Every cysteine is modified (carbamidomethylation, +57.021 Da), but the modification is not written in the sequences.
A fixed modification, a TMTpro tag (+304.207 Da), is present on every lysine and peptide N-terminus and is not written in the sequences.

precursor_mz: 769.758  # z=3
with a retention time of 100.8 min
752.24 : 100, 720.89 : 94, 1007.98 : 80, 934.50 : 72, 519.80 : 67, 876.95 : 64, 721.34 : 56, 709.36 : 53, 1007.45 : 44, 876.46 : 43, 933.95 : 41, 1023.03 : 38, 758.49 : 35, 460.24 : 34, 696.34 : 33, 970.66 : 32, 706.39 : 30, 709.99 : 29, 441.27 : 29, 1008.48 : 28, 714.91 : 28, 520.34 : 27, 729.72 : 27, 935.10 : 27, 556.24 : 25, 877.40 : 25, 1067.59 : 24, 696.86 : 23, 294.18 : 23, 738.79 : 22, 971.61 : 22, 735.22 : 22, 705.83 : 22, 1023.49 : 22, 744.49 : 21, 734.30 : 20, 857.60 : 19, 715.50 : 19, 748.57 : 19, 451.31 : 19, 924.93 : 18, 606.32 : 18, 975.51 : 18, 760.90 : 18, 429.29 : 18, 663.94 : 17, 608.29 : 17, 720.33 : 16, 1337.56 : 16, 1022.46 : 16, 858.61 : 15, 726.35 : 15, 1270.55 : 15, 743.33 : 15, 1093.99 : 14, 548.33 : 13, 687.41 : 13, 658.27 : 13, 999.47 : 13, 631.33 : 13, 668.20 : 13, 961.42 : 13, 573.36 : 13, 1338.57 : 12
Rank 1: NVILLIGDGM[Oxidation]GDSEITLAR
Conf.: highly likely, 90%
Could also be: -
Elemental formula: C93[13C]7H172N24[15N]2O33S
Matched intensity: 13%
Bonds covered: 8 of 18
Protein: Alkaline phosphatase (KY5_4199c, A0A291QCJ4)
Organism: Streptomyces formicae
Fragment annotation:
  460.24 y4
  573.36 y5
  631.33 b3
  744.49 b4
  857.60 b5
  924.93 b15²⁺
  961.42 y9
  970.66 b6
  971.61 b6 M+1
  975.51 b16²⁺
  1337.56 y13
  1338.57 y13 M+1

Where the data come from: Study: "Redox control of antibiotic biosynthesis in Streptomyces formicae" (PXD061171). The analysed material came from Streptomyces formicae. Sample conditions: material: whole-cell biomass; medium: SFM agar; time: 5 days growth. Digestion protease: trypsin. Instrument and fragmentation method: Orbitrap Eclipse, CID. Fragment m/z values are accurate only to about 0.5.